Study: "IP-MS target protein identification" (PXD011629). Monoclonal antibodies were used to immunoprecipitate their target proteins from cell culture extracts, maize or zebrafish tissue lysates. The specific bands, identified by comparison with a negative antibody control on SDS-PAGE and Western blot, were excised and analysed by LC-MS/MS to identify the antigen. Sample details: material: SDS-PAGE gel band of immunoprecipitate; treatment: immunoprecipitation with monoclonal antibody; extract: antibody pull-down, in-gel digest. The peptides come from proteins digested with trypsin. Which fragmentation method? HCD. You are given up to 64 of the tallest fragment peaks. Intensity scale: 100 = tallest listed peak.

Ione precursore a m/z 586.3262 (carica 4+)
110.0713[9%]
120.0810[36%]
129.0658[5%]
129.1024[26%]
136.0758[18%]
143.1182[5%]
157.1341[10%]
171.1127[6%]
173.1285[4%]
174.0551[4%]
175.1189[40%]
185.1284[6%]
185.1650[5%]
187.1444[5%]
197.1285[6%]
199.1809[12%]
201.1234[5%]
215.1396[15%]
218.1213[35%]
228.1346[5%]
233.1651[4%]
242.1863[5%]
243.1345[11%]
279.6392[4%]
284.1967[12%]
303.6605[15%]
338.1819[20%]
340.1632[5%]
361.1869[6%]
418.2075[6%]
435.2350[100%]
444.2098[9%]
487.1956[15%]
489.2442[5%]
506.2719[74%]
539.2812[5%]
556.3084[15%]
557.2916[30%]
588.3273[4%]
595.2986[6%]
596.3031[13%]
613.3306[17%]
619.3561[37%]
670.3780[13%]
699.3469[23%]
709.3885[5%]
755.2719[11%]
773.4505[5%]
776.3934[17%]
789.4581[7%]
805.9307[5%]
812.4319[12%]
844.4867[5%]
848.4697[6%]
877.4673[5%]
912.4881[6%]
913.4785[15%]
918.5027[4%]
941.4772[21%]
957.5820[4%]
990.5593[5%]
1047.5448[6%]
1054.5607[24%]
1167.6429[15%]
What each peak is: 110.0713: imm. H; 136.0758: imm. Y; 143.1182: int(GL-CO); 157.1341: int(LA-CO); 171.1127: int(GL); 175.1189: y1; 185.1284: int(LA); 215.1396: int(LE-CO); 218.1213: y3++; 242.1863: int(IK); 243.1345: int(LE); 284.1967: int(GLL); 338.1819: y2; 340.1632: b3; 418.2075: y3-NH3; 435.2350: y3; 444.2098: int(KEEG); 487.1956: b4; 489.2442: y4-NH3; 506.2719: y4; 588.3273: y10++; 619.3561: y5; 699.3469: b6; 789.4581: y7; 805.9307: b14++; 812.4319: b7; 913.4785: a8; 918.5027: y8; 941.4772: b8; 990.5593: b9-CH4SO; 1047.5448: y9; 1054.5607: b9; 1167.6429: b10
Rank 1: TTHM(+15.99)VLLEIIKEEGLLAPYR
Chance of being right: 99%
Mods: oxidation on M4
Formula: C106H176N26O31S
Monoisotopic mass: 2341.2716 Da
Error: +1.8 ppm
Cleavages seen: 16 of 19
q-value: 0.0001
From protein: Peroxisomal membrane protein PMP34 (SLC25A17, O43808)
Position in protein: 47-66
Neutral mass: 2341.276 Da
Order not fixed by the main ion series: T1-H3, V5-L6